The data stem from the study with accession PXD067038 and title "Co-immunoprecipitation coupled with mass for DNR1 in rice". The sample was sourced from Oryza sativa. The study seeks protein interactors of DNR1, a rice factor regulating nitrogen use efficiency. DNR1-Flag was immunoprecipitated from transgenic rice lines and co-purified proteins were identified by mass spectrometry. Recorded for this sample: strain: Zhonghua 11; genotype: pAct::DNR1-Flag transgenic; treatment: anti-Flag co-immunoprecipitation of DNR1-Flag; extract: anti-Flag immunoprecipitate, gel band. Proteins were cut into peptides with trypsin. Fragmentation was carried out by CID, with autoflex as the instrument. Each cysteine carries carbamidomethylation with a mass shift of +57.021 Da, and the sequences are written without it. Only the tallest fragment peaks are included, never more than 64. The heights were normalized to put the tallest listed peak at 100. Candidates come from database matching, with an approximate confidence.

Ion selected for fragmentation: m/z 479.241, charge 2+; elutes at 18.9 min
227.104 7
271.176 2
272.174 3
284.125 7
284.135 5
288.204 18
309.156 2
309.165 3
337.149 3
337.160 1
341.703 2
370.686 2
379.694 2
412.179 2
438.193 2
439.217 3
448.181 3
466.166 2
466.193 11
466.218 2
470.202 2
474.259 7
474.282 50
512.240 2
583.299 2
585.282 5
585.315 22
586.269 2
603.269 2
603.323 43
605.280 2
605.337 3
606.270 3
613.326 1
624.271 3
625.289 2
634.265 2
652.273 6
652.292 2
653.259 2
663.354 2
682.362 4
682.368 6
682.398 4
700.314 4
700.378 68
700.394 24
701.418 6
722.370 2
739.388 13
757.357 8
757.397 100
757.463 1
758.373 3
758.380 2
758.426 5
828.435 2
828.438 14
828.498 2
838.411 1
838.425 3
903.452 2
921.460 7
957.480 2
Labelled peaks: y2 (288.204); y3 (474.282); y4 (603.323); y5 (700.378); y6 (757.397); y7 (828.435); y2-NH3 (271.176); y4-H2O (585.315); y5-H2O (682.368); y6-H2O (739.388); y6-NH3++ (370.686); b4-H2O (337.149); b5-H2O (466.193); b6-H2O (652.273); precursor (957.480); int PE (227.104); int GPE (284.125); int GPEW (470.202)
Candidate: EAGPEWIR
Confidence: 99%
Modified residues: none | Calculated monoisotopic mass: 956.4716 Da | Explained intensity: 69% | Cleavages seen: 6 of 7 | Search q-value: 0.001 | Precursor neutral mass: 956.467 Da | Peptide ends: one end was not made by the enzyme